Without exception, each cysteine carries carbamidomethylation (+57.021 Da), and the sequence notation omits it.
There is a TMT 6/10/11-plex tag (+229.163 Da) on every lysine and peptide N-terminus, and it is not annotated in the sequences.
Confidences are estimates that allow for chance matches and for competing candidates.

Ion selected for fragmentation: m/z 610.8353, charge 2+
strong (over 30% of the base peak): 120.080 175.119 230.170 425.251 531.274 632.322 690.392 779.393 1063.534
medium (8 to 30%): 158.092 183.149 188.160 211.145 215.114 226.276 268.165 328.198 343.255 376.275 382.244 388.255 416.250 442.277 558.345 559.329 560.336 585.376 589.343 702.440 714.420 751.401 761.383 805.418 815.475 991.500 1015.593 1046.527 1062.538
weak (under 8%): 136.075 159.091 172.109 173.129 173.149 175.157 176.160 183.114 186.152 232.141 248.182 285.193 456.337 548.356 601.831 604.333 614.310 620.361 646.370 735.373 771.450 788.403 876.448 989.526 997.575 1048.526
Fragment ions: y1 +R 175.119 | y2 +G 232.141 | y4 +PL 442.277 | y5 +F 589.343 | y6 +T 690.392 | y7 +D 805.418 | b1 +W 416.250 | b2 +D 531.274 | b3 +T 632.322 | b4 +F 779.393 | b5 +P 876.448 | b6 +L 989.526 | y1-NH3 158.092 | y2-NH3 215.114 | y3-NH3 328.198 | y4-NH3 425.251 | y7-NH3 788.403 | b3-H2O 614.310 | b4-H2O 761.383 | a1 388.255 | a3 604.333 | a4 751.401 | precursor-H2O 2+ 601.831 | int(PL-CO) 183.149 | int(PL) 211.145 | int(PLG) 268.165 | F immonium 120.080 | W immonium 159.091 | cleaved tag 230.170
Plausible peptides:
#1 WDTFPLGR [0.99]
Calculated monoisotopic mass: 1219.6552 Da; Error: +0.7 ppm; Matched intensity: 66%; Cleavages seen: 7 of 7; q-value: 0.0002; Observed mass: 1219.656 Da; Stretches of unproven order: none

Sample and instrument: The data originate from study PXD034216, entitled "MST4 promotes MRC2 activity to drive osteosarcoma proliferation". In terms of species, the sample is from Homo sapiens. The sample: strain: SaOS-2; material: osteosarcoma cells; tmt mix: MST4 overexpression and empty vector control, three replicates each. Digestion was done with trypsin. Fragmentation by HCD; spectra measured on Orbitrap Fusion.